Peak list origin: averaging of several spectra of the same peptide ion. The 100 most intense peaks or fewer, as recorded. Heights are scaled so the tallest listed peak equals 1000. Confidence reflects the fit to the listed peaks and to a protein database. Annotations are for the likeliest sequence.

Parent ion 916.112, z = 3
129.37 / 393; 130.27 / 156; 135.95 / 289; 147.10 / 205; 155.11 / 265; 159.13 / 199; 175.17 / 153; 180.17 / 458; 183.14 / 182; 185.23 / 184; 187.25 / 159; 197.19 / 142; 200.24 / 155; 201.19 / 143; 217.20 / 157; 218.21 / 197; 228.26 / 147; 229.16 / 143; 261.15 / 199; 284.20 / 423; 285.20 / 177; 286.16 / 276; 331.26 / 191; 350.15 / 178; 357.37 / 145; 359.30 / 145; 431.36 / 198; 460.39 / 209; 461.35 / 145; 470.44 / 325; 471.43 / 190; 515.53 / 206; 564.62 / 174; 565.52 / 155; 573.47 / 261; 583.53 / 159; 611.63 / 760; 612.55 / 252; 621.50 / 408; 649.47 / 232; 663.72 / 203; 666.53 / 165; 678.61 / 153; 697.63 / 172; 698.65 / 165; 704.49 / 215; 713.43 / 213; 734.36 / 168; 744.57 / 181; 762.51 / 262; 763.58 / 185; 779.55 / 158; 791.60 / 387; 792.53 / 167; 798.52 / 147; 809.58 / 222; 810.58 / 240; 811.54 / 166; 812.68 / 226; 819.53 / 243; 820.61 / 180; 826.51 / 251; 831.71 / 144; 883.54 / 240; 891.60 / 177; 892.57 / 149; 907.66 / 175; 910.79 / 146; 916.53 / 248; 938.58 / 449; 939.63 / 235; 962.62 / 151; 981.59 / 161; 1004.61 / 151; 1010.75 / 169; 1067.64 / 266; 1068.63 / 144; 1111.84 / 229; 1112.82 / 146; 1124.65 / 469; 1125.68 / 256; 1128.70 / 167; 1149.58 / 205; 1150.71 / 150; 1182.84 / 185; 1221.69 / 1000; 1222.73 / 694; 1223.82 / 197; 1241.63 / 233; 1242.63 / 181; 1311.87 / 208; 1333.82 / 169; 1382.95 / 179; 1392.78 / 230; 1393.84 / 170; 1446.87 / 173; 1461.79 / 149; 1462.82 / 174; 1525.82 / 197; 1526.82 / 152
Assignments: 1221.69 y11+, 611.63 y11++, 1222.73 y11+ isotope, 1124.65 y10+, 938.58 y8+, 621.50 b11++, 791.60 y7+, 1067.64 y9+, 573.47 y5+, 1125.68 y10+ isotope, 826.51 b7+, 810.58 y15++, 883.54 b8+, 939.63 y8+ isotope, 1241.63 b11+, 1392.78 y13+, 704.49 y6+, 713.43 b6+, 460.39 y4+, 147.10 y1+, 261.15 b2+, 218.21 y2+, 1525.82 b14+, 331.26 y3+, 1242.63 b11+ isotope, 1393.84 y13+ isotope, 792.53 y7+ isotope, 200.24 y2-H2O+, 1526.82 b14+ isotope, 798.52 a7+, 357.37 b6++, 1068.63 y9+ isotope
Call: LM[Oxidation]EGEHIGPFNLGNPGEFSMLELAK [0.99]
Mods: oxidation on M2; Molecular formula: C122H188N30O38S2; Theoretical neutral mass: 2745.3142 Da; Explained intensity: 41%; Bonds covered: 18 of 24; Residues the ladder does not order: L1-M2, E3-H6, P9-F10, G13-N14

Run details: organism=Zea mays. The method of fragmentation was HCD. Expect fragment mass errors of up to 0.5 m/z.